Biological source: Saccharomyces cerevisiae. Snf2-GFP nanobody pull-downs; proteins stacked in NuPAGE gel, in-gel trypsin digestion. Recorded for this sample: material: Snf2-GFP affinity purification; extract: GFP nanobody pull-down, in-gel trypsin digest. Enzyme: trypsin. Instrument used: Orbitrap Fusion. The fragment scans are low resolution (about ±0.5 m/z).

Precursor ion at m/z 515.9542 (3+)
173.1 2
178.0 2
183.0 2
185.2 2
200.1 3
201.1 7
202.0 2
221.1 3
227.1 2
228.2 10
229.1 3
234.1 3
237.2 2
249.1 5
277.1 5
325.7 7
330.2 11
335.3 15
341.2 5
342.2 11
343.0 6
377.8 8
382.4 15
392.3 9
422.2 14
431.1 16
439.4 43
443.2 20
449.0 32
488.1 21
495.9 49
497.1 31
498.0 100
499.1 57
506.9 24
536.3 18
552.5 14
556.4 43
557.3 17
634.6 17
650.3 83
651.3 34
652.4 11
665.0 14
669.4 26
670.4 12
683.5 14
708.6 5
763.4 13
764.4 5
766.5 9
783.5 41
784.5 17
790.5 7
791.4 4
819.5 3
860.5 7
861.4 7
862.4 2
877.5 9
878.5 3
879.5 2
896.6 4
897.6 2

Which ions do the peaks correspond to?
y(2) +SK (234.1), y(3) +T (335.3), y(4) +S (422.2), y(5) +N (536.3), y(6) +N (650.3), y(6)++ (325.7), y(7) +I (763.4), y(7)++ (382.4), y(8) +N (877.5), y(8)++ (439.4), y(9)++ +L (495.9), y(10)++ +I (552.5), b(2) +LS (201.1), b(3) +E (330.2), b(4) +I (443.2), b(5) +I (556.4), b(6) +L (669.4), b(7) +N (783.5), b(7)++ (392.3), b(8) +I (896.6), b(8)++ (449.0), y(8)-NH3 (860.5), b(7)-NH3 (766.5), a(2) (173.1), b(5) M+1 (557.3), y(6) M+1 (651.3), b(6) M+1 (670.4), y(7) M+1 (764.4), b(7) M+1 (784.5), y(8) M+1 (878.5), b(8) M+1 (897.6)

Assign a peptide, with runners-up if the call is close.
LSEIILNINNSTSK
Match probability: 99%

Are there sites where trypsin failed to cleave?
Zero missed sites.

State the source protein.
SWI/SNF chromatin-remodeling complex subunit SWI1 (SWI1, P09547), residues 1207 to 1220.